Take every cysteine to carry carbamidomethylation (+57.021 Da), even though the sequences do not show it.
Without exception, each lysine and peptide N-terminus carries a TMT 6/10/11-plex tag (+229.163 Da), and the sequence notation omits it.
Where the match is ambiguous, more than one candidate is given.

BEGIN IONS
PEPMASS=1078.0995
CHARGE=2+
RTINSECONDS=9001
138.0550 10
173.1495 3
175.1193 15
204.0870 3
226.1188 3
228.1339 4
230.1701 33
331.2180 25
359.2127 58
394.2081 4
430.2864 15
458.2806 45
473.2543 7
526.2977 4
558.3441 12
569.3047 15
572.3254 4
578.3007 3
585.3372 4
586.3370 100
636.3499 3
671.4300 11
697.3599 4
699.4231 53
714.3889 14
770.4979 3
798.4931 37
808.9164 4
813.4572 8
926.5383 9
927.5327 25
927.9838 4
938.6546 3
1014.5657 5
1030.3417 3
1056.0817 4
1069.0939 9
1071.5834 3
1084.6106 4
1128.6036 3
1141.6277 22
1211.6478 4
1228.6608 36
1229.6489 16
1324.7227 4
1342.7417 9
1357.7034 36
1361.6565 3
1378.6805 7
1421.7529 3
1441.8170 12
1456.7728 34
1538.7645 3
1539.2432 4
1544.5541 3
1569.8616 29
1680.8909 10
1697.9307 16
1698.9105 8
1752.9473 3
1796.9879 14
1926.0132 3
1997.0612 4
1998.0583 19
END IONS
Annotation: nothing assigned
Likeliest peptide: not identified
Precursor neutral mass: 2154.184 Da

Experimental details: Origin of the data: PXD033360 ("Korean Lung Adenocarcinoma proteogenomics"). The sample was sourced from Homo sapiens. Sample conditions: material: lung tissue; clinical group: never-smoker lung adenocarcinoma without EGFR or ALK alteration; extract: tryptic peptides, high-pH reversed-phase fraction, global proteome; fraction: 8. Cleavage enzyme: trypsin. Fragment spectra were generated by HCD and measured on Q Exactive.